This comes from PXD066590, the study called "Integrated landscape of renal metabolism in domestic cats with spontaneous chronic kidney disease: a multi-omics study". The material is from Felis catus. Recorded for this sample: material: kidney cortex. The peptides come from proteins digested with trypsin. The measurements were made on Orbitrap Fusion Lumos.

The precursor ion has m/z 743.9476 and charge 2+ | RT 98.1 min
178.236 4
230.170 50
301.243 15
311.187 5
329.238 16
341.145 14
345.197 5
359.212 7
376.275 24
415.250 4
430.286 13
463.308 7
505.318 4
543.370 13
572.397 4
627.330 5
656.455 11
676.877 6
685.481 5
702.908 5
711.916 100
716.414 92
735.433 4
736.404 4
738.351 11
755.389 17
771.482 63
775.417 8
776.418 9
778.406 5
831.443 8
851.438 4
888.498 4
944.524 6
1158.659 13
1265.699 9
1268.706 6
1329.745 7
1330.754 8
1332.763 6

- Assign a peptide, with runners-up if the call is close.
  1. (+229.16)-VTLLDPNEK(+229.16) (prob. 99%)

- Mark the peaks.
  716.414 is y4, 771.482 is b5, 230.170 is cleaved tag, 376.275 is y1, 329.238 is b1, 301.243 is a1, 341.145 is internal PNE, 543.370 is b3, 430.286 is b2, 1158.659 is y8, 656.455 is b4, 831.443 is y5, 944.524 is y6, 505.318 is y2, 735.433 is parent-NH3++

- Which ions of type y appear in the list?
  y1, y2, y4, y5, y6 and y8.

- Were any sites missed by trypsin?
  None were missed.

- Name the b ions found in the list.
  b1, b2, b3, b4 and b5.